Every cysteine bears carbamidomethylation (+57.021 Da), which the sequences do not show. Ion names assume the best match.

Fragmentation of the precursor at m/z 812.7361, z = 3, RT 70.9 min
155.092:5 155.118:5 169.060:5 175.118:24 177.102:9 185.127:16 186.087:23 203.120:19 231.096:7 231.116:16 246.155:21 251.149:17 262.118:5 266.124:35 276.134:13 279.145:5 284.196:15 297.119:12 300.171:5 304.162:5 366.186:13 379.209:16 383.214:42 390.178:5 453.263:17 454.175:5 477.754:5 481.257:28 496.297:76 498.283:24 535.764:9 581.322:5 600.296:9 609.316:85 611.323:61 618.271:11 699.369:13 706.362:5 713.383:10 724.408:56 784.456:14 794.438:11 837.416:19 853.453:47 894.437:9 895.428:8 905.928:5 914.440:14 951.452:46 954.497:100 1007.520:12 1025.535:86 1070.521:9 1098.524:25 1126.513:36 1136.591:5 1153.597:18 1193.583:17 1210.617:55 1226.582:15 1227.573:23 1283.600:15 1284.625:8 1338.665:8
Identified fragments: 175.118 y1 +R, 246.155 y2 +A, 383.214 y3 +H, 496.297 y4 +I, 611.323 y5 +D, 724.408 y6 +I, 853.453 y7 +E, 954.497 y8 +T, 477.754 y8 2+, 1025.535 y9 +A, 1153.597 y10 +Q, 1210.617 y11 +G, 1338.665 y12 +Q, 914.440 y17 2+, 231.116 b2 +VM, 481.257 b4 +IH, 609.316 b5 +Q, 706.362 b6 +P, 837.416 b7 +M, 894.437 b8 +G, 951.452 b9 +G, 1098.524 b10 +F, 1226.582 b11 +Q, 1283.600 b12 +G, 366.186 y3-NH3, 1007.520 y9-H2O, 1193.583 y11-NH3, 905.928 y17-NH3 2+, 203.120 a2, 453.263 a4, 581.322 a5, 1070.521 a10, 186.087 internal QG, 231.096 internal TE, 251.149 internal IH, 262.118 internal GGF, 266.124 internal HQ, 276.134 internal FQ, 379.209 internal IHQ, 390.178 internal GGFQ, 618.271 internal PMGGFQ
Best match: VMIHQPMGGFQGQATEIDIHAR, probability 0.99
Calculated monoisotopic mass: 2435.1838 Da
Error: +1.1 ppm
From protein: ATP-dependent Clp protease proteolytic subunit (clpP, D8P9Y3)
Residues: 119-140
Precursor neutral mass: 2435.186 Da

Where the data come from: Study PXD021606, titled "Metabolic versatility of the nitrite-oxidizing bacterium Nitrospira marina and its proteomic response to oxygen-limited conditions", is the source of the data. The biological source of the sample is Nitrospira marina Nb-295. Sample conditions: strain: Nb-295; material: cells. The protease used was trypsin. The mass spectrometer used for acquisition was Q Exactive.